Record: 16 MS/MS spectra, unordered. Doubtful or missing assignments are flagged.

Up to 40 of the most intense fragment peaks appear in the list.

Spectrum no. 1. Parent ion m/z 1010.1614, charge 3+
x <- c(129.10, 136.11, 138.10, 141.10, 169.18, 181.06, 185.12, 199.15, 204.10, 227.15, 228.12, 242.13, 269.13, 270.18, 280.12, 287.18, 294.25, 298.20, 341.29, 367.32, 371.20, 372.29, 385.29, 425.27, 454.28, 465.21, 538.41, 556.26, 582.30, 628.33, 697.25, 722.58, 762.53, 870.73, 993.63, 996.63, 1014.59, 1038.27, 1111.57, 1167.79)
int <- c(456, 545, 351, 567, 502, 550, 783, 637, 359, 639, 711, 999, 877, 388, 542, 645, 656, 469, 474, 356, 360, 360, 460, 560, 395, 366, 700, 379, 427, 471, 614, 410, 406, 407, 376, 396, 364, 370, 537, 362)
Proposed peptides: no confident match

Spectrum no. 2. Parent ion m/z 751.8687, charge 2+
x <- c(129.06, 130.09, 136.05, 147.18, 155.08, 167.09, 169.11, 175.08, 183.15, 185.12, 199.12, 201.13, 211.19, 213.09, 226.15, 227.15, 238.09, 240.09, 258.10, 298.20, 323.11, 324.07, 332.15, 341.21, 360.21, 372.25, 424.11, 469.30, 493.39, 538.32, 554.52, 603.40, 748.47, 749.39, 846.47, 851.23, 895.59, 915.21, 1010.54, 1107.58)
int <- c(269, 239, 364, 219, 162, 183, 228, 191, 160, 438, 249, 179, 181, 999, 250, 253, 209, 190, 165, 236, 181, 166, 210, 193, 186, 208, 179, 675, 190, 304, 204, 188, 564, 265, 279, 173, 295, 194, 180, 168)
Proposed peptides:
1. [-18.0106]-ESVPDFPLS[+79.9663]PPKK, 0.99
Modified residues: dehydration on the N-terminus and phosphorylation on S9; Matched intensity: 41%
Fragment ions: 129.06 -> y(1)-H2O | 147.18 -> y(1) | 199.12 -> b(2) | 258.10 -> y(2)-NH3 | 298.20 -> b(3) | 372.25 -> y(3) | 469.30 -> y(4) | 538.32 -> y(5)-H3PO4 | 603.40 -> y(10)²⁺ | 748.47 -> y(7)-H3PO4 | 749.39 -> y(6) | 846.47 -> y(7) | 895.59 -> y(8)-H3PO4 | 1010.54 -> y(9)-H3PO4 | 1107.58 -> y(10)-H3PO4

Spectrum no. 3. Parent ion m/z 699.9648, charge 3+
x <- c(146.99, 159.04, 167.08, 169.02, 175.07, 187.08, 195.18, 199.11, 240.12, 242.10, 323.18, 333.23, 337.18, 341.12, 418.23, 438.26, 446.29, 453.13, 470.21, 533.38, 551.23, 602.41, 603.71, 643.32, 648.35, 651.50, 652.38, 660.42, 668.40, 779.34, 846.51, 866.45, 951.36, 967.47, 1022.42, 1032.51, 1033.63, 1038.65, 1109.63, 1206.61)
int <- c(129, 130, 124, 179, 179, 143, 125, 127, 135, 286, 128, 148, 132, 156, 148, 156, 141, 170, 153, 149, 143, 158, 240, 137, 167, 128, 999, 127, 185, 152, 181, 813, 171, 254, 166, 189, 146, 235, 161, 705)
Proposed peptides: no reliable match

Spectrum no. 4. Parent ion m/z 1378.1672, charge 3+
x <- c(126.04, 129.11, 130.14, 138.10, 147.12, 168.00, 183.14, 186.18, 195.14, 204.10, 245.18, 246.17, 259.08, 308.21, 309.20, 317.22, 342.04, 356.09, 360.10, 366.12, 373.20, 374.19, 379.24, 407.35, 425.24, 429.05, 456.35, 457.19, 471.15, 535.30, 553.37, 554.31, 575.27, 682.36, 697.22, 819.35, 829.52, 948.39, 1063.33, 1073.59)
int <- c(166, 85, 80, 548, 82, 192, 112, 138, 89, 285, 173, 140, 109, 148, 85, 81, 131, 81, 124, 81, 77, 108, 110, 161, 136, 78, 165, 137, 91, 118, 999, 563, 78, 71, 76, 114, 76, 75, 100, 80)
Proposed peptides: not identified

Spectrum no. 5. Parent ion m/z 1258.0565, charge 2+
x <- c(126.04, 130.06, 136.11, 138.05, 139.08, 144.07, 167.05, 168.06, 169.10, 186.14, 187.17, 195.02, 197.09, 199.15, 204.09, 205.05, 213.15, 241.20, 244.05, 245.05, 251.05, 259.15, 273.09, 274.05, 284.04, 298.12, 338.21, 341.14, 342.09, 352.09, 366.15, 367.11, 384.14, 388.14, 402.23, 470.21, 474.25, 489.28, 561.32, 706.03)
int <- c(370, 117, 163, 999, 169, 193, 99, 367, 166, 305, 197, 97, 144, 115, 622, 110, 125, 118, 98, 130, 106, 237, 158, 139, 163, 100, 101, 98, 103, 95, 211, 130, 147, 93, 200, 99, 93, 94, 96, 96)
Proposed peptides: unidentified

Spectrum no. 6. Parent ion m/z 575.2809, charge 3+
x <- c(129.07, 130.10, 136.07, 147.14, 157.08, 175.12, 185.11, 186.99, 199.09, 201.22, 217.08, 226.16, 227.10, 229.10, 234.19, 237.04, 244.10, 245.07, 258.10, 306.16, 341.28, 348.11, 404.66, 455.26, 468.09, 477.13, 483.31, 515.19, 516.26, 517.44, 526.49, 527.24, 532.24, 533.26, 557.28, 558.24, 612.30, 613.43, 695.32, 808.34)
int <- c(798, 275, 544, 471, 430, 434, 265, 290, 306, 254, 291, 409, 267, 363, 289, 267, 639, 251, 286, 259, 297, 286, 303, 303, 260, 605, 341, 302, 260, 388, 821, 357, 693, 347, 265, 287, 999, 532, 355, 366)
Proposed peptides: unknown

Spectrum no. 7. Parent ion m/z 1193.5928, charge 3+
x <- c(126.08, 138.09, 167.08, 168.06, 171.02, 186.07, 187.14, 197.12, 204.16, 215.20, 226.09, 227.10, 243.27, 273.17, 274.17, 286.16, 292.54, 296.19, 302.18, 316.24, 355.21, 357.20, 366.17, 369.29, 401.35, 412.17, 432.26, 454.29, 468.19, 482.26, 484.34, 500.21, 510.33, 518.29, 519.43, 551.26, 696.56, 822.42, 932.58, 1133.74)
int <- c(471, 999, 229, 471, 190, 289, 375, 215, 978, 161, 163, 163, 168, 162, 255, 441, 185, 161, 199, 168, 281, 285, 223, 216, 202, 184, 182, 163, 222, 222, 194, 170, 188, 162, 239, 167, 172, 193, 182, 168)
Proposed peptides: no reliable match

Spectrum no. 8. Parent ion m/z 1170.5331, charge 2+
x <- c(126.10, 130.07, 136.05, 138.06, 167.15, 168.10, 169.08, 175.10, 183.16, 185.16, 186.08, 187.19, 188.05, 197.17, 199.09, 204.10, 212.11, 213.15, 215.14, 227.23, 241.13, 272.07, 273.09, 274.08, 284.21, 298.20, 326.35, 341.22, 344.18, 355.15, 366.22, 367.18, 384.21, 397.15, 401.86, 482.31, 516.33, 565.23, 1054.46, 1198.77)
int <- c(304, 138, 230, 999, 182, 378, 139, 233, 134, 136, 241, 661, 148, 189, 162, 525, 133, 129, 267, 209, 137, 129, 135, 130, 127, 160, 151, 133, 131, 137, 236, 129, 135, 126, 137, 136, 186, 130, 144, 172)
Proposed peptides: unassigned

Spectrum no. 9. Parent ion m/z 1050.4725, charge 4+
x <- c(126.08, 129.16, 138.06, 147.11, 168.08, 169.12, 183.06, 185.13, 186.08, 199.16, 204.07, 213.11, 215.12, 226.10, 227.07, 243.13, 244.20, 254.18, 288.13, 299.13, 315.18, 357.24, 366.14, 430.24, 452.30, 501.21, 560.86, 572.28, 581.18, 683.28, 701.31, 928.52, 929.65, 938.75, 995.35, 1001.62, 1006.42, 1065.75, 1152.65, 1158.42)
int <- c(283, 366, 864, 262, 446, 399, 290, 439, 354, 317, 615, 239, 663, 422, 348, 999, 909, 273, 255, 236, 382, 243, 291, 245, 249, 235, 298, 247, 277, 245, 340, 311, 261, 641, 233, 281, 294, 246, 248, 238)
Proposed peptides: unidentified

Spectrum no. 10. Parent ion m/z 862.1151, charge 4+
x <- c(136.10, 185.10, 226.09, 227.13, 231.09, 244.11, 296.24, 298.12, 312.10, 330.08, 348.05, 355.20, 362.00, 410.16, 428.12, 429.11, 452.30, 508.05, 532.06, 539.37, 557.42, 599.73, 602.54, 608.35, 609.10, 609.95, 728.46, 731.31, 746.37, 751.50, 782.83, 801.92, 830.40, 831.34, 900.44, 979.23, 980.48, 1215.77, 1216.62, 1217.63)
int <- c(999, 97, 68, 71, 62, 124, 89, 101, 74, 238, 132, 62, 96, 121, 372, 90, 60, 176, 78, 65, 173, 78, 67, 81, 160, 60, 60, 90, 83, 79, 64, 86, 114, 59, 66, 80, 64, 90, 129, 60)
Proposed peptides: unassigned

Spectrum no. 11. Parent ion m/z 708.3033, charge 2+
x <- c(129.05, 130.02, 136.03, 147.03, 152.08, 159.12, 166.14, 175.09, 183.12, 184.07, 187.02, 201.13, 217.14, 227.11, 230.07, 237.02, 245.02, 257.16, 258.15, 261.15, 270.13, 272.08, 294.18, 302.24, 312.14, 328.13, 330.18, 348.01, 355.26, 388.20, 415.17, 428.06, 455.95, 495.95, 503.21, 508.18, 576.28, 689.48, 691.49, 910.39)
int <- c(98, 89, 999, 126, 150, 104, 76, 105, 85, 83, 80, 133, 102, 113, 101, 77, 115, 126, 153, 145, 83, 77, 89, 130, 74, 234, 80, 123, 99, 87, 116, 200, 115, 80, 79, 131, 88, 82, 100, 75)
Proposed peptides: unknown

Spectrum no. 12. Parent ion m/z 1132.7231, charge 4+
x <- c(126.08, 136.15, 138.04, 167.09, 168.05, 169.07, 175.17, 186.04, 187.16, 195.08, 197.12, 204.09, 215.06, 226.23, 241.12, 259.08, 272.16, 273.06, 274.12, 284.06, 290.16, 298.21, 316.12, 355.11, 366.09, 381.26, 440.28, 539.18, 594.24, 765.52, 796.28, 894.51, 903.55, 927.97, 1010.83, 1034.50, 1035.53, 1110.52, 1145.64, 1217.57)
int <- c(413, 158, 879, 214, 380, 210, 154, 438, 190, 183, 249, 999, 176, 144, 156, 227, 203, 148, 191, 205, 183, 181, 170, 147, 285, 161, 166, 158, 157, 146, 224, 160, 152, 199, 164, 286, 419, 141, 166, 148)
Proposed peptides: no peptide assigned

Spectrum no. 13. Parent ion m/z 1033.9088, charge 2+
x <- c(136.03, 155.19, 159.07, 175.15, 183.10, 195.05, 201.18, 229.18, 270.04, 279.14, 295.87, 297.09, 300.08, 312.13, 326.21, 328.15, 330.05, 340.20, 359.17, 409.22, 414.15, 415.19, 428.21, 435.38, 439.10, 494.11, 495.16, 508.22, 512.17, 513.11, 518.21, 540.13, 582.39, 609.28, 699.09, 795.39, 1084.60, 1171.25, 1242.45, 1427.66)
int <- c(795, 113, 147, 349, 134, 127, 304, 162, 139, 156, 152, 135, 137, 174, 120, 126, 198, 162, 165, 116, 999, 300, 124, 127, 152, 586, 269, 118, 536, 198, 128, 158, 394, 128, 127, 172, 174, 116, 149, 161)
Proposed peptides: no peptide assigned

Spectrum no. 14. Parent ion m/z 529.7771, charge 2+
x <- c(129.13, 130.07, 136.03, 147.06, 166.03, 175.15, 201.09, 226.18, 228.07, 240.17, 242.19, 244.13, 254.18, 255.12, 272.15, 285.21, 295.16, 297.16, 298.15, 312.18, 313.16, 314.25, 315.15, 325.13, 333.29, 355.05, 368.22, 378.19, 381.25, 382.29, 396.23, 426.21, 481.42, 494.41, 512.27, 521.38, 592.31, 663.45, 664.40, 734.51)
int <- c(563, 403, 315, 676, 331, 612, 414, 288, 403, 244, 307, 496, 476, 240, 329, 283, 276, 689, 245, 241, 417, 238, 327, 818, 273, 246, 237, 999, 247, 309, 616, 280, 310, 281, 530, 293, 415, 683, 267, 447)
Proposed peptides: not identified

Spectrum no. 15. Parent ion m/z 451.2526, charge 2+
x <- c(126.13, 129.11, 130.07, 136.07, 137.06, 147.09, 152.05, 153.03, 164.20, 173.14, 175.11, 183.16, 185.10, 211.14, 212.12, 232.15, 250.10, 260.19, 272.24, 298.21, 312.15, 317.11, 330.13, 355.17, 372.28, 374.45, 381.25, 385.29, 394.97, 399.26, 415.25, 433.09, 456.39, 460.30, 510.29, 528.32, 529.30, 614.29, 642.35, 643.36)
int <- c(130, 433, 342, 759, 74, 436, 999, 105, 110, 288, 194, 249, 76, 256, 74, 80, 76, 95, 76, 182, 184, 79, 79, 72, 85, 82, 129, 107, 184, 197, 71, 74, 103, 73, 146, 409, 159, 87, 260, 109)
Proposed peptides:
1. [+42.0106]-IKDEGGLK, 0.95
Modified residues: acetylation on the N-terminus; Matched intensity: 33%
Fragment ions: 129.11 -> y(1)-H2O | 147.09 -> y(1) | 260.19 -> y(2) | 317.11 -> y(3) | 381.25 -> b(3)-H2O | 399.26 -> b(3) | 510.29 -> b(4)-H2O | 528.32 -> b(4) | 529.30 -> b(4) 13C | 614.29 -> a(6) | 642.35 -> b(6) | 643.36 -> b(6) 13C

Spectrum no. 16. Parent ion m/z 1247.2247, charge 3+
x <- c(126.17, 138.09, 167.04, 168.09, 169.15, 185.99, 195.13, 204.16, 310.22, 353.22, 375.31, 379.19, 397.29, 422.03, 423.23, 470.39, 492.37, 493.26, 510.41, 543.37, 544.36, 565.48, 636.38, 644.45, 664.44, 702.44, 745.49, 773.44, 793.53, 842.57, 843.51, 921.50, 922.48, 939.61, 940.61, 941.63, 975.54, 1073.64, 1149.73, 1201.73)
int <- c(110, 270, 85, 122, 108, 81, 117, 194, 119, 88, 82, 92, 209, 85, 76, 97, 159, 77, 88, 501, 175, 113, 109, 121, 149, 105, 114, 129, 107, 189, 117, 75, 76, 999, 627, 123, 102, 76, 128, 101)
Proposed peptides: not identified

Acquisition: The sample was sourced from Mus musculus. Which instrument? Orbitrap Fusion Lumos. Fragment m/z values are accurate only to about 0.5.